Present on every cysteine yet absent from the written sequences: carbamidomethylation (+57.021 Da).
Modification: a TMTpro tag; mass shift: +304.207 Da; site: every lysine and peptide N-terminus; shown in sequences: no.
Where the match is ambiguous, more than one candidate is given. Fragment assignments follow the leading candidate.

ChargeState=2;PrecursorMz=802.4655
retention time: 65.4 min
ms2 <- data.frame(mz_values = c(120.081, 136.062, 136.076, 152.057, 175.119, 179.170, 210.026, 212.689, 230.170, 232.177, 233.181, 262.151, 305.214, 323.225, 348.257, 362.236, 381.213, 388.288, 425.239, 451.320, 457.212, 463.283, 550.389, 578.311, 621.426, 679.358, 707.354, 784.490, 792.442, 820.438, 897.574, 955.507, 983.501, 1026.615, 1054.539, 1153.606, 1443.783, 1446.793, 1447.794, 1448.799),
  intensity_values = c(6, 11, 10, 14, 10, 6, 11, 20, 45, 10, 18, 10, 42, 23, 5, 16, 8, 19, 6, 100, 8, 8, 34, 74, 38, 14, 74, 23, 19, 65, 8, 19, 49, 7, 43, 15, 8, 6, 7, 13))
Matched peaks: y1 +K = 451.320; y2 +V = 550.389; y3 +A = 621.426; y4 +Y = 784.490; y5 +L = 897.574; y6 +E = 1026.615; b1 +G = 362.236; b2 +T = 463.283; b3 +D = 578.311; b4 +E = 707.354; b5 +L = 820.438; b6 +Y = 983.501; b7 +A = 1054.539; b8 +V = 1153.606; a4 = 679.358; a5 = 792.442; a6 = 955.507; imm. Y = 136.076; tag ion = 305.214
ID: GTDELYAVK [0.99]
Calculated monoisotopic mass: 1602.9114 Da | Precursor error: +3.1 ppm | Share of listed intensity explained: 71% | Bonds covered: 8 of 8 | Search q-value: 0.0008 | Neutral mass: 1602.916 Da | Order not shown by the fragments: none

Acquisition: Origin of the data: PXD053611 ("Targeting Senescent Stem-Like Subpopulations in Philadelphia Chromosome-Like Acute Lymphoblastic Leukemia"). In terms of species, the sample is from Mus musculus. The study looks for mechanisms of therapeutic escape in CRLF2-rearranged Ph-like acute lymphoblastic leukemia patient-derived xenografts treated in vivo with the JAK inhibitor ruxolitinib. Leukemia cells harvested at five treatment timepoints from two xenograft models were combined in one TMT16 phosphoproteomics pool. The pool was fractionated, and each run is one fraction. Sample conditions: run type: fraction series; material: leukemia cells from xenograft; health: CRLF2-rearranged Ph-like B-cell acute lymphoblastic leukemia; treatment: ruxolitinib in vivo; extract: TiO2 phosphopeptide enrichment; mixed channels: ruxolitinib 0, 3, 7, 28, 56 days in two xenograft models; fraction: 18. Protein digestion was performed with trypsin. Spectra were acquired by HCD fragmentation; the instrument was Q Exactive HF.